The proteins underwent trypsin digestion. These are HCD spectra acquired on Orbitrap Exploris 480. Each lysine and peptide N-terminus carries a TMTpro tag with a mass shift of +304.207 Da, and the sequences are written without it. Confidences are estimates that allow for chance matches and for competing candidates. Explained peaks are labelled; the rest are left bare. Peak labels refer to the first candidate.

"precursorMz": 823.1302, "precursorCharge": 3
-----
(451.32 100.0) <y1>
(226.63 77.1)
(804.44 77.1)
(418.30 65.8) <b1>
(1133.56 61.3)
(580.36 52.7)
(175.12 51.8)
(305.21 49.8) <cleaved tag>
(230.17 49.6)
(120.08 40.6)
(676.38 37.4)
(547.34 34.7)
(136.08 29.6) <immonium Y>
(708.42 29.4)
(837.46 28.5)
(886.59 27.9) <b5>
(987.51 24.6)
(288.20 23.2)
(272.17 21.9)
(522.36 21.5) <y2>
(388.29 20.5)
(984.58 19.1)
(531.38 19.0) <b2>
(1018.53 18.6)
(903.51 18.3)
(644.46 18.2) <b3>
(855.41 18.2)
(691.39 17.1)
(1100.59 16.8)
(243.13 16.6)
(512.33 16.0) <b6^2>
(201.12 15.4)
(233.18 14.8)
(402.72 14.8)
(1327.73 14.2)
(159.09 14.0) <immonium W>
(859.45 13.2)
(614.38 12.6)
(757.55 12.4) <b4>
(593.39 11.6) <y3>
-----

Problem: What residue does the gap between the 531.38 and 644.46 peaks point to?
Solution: A difference of 113.08 is observed; it matches leucine or isoleucine (L/I), residue mass 113.08.

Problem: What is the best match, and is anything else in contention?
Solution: LIILEHYSQASEWAAK
Estimated confidence: almost certain, 99%

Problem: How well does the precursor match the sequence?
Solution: The theoretical m/z is 823.1329, which gives an error of -3.2 ppm.

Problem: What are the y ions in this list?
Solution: y1, y2 and y3.

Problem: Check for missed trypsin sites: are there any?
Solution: None were missed.

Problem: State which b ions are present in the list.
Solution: b1, b2, b3, b4, b5 and b6.